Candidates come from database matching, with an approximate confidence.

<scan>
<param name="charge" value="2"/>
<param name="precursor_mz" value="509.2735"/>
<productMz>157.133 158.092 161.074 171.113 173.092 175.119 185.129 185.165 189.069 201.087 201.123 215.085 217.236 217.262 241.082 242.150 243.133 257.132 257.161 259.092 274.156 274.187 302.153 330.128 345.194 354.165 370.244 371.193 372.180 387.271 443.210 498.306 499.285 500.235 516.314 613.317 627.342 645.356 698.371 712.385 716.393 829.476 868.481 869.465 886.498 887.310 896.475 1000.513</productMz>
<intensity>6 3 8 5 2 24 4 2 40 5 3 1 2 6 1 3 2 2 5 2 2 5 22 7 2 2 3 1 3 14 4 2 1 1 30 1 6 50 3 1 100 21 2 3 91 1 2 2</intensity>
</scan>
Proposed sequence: MGLAEELVR 0.99
Formula: C43H76N12O14S
Calculated monoisotopic mass: 1016.5325 Da
Bond coverage: 8 of 8
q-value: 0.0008
Source protein: Pyruvate carboxylase, mitochondrial (PC, P11498)
Position in protein: 724-732
Organism: Homo sapiens
Neutral mass: 1016.532 Da
Fragment matches: 157.133 int. LA-CO; 158.092 y1-NH3+; 161.074 a2+; 171.113 int. GL; 173.092 int. AE-CO; 175.119 y1+; 185.129 int. LA; 189.069 b2+; 201.087 int. AE; 241.082 int. EE-H2O; 242.150 int. GLA; 243.133 int. EL; 257.161 y2-NH3+; 259.092 int. EE; 274.156 a3+; 274.187 y2+; 302.153 b3+; 330.128 int. AEE; 370.244 y3-NH3+; 371.193 int. GLAE; 387.271 y3+; 443.210 int. LAEE; 498.306 y4-H2O+; 499.285 y4-NH3+; 516.314 y4+; 627.342 y5-H2O+; 645.356 y5+; 716.393 y6+; 829.476 y7+; 868.481 y8-H2O+; 869.465 y8-NH3+; 886.498 y8+

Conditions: Material from Homo sapiens was analysed. The sample: material: cells; extract: streptavidin pull-down of biotinylated proteins. The peptides come from proteins digested with trypsin. Note that the instrument was Q Exactive HF. Fragment peaks have been charge-reduced to 1+ wherever their charge could be determined.